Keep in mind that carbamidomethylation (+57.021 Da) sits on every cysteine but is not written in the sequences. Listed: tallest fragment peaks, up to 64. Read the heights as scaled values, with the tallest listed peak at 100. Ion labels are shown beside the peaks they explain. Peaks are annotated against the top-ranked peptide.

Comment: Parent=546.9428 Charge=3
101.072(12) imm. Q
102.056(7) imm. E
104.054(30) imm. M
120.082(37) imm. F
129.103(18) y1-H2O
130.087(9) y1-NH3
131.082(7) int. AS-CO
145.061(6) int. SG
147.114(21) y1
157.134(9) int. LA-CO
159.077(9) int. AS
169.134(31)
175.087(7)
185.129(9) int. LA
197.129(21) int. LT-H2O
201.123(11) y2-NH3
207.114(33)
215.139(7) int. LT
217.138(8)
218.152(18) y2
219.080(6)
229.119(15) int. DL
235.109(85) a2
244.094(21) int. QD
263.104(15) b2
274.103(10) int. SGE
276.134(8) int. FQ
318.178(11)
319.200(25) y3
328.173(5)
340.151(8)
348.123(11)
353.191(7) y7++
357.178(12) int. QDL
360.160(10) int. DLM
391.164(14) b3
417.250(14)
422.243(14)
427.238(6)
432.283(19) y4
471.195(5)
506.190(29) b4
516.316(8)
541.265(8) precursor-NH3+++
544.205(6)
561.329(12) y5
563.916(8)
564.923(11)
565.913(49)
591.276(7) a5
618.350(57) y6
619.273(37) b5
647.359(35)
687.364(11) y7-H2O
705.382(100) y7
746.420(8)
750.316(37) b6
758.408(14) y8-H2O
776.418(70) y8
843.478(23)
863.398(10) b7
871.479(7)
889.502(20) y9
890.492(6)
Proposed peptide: DFQDLMLASGELTAK
Confidence: 99%
Other contenders: none in contention
Chemical formula: C71H115N17O25S; Calculated monoisotopic mass: 1637.7971 Da; Mass error: +5.8 ppm; Explained intensity: 73%; Protein's organism: Homo sapiens; Neutral mass: 1637.807 Da; Stretches of unproven order: D1-F2

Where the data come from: The sample was taken from Homo sapiens. Sample details: material: colorectal tissue, microdissected cells (FFPE); clinical group: adenoma. Proteins were cut into peptides with trypsin. The spectra were recorded with HCD fragmentation.